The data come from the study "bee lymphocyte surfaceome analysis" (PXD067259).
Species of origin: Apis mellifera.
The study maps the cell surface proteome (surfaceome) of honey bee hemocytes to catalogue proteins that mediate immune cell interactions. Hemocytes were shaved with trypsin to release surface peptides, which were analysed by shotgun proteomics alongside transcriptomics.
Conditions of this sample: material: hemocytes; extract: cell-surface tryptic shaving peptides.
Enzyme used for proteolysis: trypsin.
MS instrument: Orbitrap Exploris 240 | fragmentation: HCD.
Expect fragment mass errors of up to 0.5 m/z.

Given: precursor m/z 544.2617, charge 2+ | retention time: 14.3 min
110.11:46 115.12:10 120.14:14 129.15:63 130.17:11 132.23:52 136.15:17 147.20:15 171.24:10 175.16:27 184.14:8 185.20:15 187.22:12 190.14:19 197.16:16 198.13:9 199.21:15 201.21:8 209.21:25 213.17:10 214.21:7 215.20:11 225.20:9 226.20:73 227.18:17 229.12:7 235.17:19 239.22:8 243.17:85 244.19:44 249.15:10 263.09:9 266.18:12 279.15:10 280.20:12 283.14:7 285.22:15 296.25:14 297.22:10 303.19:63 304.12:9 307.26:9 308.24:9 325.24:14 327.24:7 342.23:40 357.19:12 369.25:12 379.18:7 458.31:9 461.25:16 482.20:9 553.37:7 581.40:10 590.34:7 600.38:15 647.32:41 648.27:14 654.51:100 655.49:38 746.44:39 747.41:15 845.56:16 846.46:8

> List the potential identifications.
{"NQVVGEGTHF": "very high"}

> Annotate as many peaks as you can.
110.11 H immonium, 120.14 F immonium, 215.20 a2, 225.20 b2-H2O, 226.20 b2-NH3, 243.17 b2, 285.22 y2-H2O, 303.19 y2, 325.24 b3-NH3, 342.23 b3, 461.25 y4, 590.34 y5, 647.32 y6, 648.27 y6 13C, 746.44 y7, 747.41 y7 13C, 845.56 y8, 846.46 y8 13C

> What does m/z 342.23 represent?
The peak at m/z 342.23 comes from b3, that is, the first 3 residues (NQV), charge 1+.

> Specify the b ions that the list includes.
b2 and b3.

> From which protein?
Prohibitin (408412, A0A7M7GMA7), residues 46 to 55.

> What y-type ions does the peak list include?
y2, y4, y5, y6, y7 and y8.